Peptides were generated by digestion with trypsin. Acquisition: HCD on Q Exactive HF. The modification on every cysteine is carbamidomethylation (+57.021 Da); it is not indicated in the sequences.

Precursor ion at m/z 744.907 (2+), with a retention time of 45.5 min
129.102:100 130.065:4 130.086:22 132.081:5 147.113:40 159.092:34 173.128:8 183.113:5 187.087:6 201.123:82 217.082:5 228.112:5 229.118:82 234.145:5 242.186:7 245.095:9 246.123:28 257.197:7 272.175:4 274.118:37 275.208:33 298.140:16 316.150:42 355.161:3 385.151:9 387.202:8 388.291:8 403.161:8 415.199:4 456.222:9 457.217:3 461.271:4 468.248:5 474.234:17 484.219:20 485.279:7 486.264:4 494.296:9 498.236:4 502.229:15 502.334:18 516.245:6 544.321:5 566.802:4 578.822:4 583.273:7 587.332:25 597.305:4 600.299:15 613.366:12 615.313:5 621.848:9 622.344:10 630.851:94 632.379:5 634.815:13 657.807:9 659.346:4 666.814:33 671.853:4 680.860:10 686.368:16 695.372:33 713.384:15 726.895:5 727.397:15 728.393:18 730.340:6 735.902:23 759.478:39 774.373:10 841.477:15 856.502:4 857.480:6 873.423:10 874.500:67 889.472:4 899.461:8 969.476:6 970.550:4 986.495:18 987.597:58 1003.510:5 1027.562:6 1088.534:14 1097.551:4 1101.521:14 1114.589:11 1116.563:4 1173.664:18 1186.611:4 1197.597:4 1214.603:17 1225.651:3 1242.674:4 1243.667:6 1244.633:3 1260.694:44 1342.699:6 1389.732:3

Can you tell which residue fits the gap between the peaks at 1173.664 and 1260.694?
Here the gap is 87.030, a match for serine (S) with its residue mass of 87.032.

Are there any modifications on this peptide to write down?
No, there is none to report.

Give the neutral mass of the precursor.
Result 1487.799 Da; calc: (m/z − 1.00728) × 2.

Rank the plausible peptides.
VESWLDKENLKK
Assignment confidence: near certain

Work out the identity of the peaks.
- y(1), 147.113
- y(2), 275.208
- y(3), 388.291
- y(4), 502.334
- y(6), 759.478
- y(7), 874.500
- y(8)^2, 494.296
- y(9), 1173.664
- y(9)^2, 587.332
- y(10), 1260.694
- y(10)^2, 630.851
- y(11), 1389.732
- y(11)^2, 695.372
- b(2), 229.118
- b(3), 316.150
- b(4), 502.229
- b(5), 615.313
- b(6), 730.340
- b(9), 1101.521
- b(10), 1214.603
- b(11), 1342.699
- b(11)^2, 671.853
- y(1)-H2O, 129.102
- y(1)-NH3, 130.086
- y(2)-H2O, 257.197
- y(5)-H2O, 613.366
- y(7)-NH3, 857.480
- y(8)-NH3, 970.550
- y(9)-NH3^2, 578.822
- y(10)-H2O, 1242.674
- y(10)-NH3, 1243.667
- y(10)-H2O^2, 621.848
- y(11)-H2O^2, 686.368
- b(3)-H2O, 298.140
- b(4)-H2O, 484.219
- b(5)-H2O, 597.305
- b(8)-H2O, 969.476
- a(2), 201.123
- a(4), 474.234
- a(10), 1186.611
- precursor-H2O^2, 735.902
- internal ES, 217.082
- internal LK, 242.186
- internal SW-CO, 246.123
- internal SW, 274.118
- internal ESW-H2O, 385.151
- internal SWL, 387.202
- internal ESW, 403.161
- internal WLD, 415.199
- internal ESWL, 516.245
- imm(W), 159.092
- y(10)-H2O^2 iso1, 622.344
Probable co-eluting peptide: SAPM[Oxidation]TNVDDALQGR (2+), giving y(5) 544.321, y(6) 659.346, y(7) 774.373, y(10) 1088.534